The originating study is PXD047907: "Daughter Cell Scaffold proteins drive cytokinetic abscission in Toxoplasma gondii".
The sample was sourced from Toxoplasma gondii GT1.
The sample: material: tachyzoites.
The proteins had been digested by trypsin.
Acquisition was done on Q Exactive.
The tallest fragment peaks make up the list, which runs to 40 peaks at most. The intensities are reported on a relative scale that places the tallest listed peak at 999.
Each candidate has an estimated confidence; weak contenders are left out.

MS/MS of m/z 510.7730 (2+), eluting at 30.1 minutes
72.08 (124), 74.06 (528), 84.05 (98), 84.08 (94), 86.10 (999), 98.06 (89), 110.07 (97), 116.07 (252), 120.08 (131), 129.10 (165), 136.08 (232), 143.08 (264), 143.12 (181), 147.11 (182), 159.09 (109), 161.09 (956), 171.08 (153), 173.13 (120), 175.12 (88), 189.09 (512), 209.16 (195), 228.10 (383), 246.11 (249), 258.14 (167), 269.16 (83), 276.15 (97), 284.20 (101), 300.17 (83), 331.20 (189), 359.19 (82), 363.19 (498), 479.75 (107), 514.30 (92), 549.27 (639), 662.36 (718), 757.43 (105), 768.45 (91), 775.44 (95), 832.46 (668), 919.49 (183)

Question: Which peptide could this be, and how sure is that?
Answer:
  TSGIIWSEK (firm)

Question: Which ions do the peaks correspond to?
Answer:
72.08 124 unassigned
74.06 528 a1
84.05 98 imm. E-H2O
84.08 94 imm. K-NH3
86.10 999 imm. L/I
98.06 89 unassigned
110.07 97 unassigned
116.07 252 unassigned
120.08 131 unassigned
129.10 165 y1-H2O
136.08 232 unassigned
143.08 264 unassigned
143.12 181 unassigned
147.11 182 y1
159.09 109 imm. W
161.09 956 a2
171.08 153 b2-H2O
173.13 120 unassigned
175.12 88 unassigned
189.09 512 b2
209.16 195 unassigned
228.10 383 b3-H2O
246.11 249 b3
258.14 167 y2-H2O
269.16 83 unassigned
276.15 97 y2
284.20 101 internal GII
300.17 83 internal IW
331.20 189 a4
359.19 82 b4
363.19 498 y3
479.75 107 unassigned
514.30 92 unassigned
549.27 639 y4
662.36 718 y5
757.43 105 y6-H2O
768.45 91 unassigned
775.44 95 y6
832.46 668 y7
919.49 183 y8